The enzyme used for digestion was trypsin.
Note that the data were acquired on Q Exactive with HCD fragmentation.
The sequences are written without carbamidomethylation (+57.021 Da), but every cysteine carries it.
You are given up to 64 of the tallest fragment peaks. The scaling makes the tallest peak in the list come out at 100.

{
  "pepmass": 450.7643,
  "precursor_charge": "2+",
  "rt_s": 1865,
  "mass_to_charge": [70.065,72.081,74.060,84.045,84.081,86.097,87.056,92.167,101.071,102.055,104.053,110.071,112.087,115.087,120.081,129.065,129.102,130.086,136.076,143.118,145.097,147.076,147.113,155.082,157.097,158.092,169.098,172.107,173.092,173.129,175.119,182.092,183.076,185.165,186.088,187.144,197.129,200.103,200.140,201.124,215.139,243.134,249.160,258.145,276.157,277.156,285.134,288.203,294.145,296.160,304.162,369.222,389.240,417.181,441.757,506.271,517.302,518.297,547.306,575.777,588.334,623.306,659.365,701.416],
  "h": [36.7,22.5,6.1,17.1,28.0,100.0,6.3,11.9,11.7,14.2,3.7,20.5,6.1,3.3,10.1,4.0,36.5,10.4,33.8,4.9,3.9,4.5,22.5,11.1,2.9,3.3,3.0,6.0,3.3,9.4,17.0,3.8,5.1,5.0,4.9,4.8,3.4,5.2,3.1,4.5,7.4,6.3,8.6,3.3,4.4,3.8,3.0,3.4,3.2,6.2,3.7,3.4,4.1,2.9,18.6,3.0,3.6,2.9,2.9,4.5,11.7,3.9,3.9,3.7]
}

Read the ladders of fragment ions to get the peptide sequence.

At charge 2+, a precursor m/z of 450.7643 gives a neutral mass of 899.514 Da.

y ions: C-terminus first, starting mass water plus a proton (19.018):
y1 147.113: +128.095 = K
y2 276.157: +129.044 = E
y3 389.240: +113.083 = L/I
y4 517.302: +128.062 = Q
y5 588.334: +71.032 = A
y6 701.416: +113.082 = L/I
Spacing between the final y ion and MH+: 199.11 = a gap that fits A + Q (order open)

So far the sequence reads [199.11]LAQLEK, with masses in place of the unread parts. L = Leu or Ile.

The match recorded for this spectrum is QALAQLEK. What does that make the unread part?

199.11 = QA (calculated 199.096)
Calculated mass 899.508 Da; observed 899.514 Da.

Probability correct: 99%
Peak identities:
84.045,immonium E-H2O
84.081,immonium K-NH3
86.097,immonium L/I
101.071,a1
102.055,immonium E
129.102,y1-H2O
130.086,y1-NH3
147.113,y1
172.107,a2
182.092,b2-H2O
183.076,b2-NH3
200.103,b2
258.145,y2-H2O
276.157,y2
296.160,b3-NH3
389.240,y3
441.757,p-H2O++
517.302,y4
588.334,y5
701.416,y6